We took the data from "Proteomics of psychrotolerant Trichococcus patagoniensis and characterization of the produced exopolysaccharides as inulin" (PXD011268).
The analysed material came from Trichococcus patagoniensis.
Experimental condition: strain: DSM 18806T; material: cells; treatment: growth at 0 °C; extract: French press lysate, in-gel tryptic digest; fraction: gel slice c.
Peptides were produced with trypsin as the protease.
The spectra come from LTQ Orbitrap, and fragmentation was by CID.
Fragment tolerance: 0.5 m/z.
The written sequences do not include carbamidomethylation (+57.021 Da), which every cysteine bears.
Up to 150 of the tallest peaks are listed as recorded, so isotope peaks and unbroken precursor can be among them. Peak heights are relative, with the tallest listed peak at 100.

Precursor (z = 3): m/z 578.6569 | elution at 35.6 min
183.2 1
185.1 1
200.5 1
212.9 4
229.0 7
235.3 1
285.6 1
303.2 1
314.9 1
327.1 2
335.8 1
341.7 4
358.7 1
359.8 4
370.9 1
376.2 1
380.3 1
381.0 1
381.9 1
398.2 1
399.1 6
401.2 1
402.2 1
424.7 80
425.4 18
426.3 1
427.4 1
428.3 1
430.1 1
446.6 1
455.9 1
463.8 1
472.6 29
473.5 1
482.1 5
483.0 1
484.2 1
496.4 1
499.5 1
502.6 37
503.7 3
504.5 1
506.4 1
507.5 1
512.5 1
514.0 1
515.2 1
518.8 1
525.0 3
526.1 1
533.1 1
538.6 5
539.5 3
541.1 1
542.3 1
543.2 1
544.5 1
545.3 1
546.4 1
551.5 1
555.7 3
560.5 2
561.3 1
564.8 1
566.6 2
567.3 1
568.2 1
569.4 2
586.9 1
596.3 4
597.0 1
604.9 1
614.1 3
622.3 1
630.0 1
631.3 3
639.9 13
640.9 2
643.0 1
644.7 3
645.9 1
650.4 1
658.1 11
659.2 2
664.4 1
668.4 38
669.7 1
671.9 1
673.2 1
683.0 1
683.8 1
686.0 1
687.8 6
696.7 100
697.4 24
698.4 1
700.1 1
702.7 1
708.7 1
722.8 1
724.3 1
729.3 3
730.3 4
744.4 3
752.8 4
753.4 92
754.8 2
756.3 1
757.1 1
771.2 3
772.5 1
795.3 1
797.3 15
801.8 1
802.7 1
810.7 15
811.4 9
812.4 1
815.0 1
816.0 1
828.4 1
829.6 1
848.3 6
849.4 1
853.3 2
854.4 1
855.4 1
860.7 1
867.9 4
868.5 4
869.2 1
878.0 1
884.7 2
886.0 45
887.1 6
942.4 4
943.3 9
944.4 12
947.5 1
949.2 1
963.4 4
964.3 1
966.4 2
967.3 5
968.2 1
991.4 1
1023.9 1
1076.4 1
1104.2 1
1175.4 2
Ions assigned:
  614.1 y6
  848.3 y8
  424.7 y8^2
  963.4 y9
  482.1 y9^2
  538.6 y10^2
  639.9 y12^2
  668.4 y13^2
  696.7 y14^2
  753.4 y15^2
  502.6 y15^3
  810.7 y16^2
  229.0 b2
  399.1 b4
  658.1 b7
  771.2 b8
  886.0 b9
  659.2 b7 isotope
  849.4 y8 isotope
  887.1 b9 isotope
  964.3 y9 isotope
Top hit: LDIGGSDIDPHVIAIAK (0.99)
Modified residues: none
Molecular formula: C77H128N20O25
Error: +7.4 ppm
Share of listed intensity explained: 63%
Backbone bonds with an ion: 9 of 16
Source protein: Putative N6-adenine-specific DNA methylase (C8U37_10954, A0A2T5IKE1)
Location: 253-269
Neutral mass: 1732.949 Da
Order not shown by the fragments: S6-D7, P10-H11, V12-K17